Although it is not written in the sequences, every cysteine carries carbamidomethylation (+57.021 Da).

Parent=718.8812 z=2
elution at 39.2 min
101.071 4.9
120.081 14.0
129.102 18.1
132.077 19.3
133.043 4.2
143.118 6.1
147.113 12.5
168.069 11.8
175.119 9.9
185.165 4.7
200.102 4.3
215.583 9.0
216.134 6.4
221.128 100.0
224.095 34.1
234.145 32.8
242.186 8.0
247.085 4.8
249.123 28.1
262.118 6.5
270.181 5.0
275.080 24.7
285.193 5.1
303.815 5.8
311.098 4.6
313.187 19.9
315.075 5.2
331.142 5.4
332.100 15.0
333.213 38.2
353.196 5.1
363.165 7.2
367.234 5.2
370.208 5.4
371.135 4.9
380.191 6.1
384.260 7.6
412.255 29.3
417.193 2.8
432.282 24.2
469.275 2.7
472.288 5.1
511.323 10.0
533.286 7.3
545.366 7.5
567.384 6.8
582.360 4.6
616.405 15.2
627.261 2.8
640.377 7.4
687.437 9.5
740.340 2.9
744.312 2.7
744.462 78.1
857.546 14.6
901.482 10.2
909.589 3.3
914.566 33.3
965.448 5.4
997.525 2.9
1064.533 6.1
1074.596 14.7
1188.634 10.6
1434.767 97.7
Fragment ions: 147.113 [y1 +K], 234.145 [y2 +S], 333.213 [y3 +V], 432.282 [y4 +V], 545.366 [y5 +L], 616.405 [y6 +A], 687.437 [y7 +A], 744.462 [y8 +G], 857.546 [y9 +I], 914.566 [y10 +G], 1074.596 [y11 +C], 1188.634 [y12 +N], 249.123 [b2 +TF], 363.165 [b3 +N], 129.102 [y1-H2O], 216.134 [y2-H2O], 221.128 [a2], 200.102 [internal GAA], 247.085 [internal NC-CO], 262.118 [internal FN], 275.080 [internal NC], 313.187 [internal IGAA], 331.142 [internal CGI], 332.100 [internal NCG], 120.081 [imm. F], 133.043 [imm. C(cam)]
Suggested sequence: TFNCGIGAALVVSK
How sure: 99%
Elemental formula: C63H105N17O19S
Error: -1.0 ppm
Bond coverage: 12 of 13
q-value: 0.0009
Residues the ladder does not order: T1-F2

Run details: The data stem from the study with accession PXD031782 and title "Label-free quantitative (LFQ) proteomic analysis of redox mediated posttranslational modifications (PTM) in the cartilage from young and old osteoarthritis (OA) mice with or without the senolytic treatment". Sample species: Mus musculus. Conditions of this sample: strain: C57BL/6; material: knee joint cartilage; health: osteoarthritis (anterior cruciate ligament transection). Digestion was done with trypsin. The instrument used was Q Exactive HF.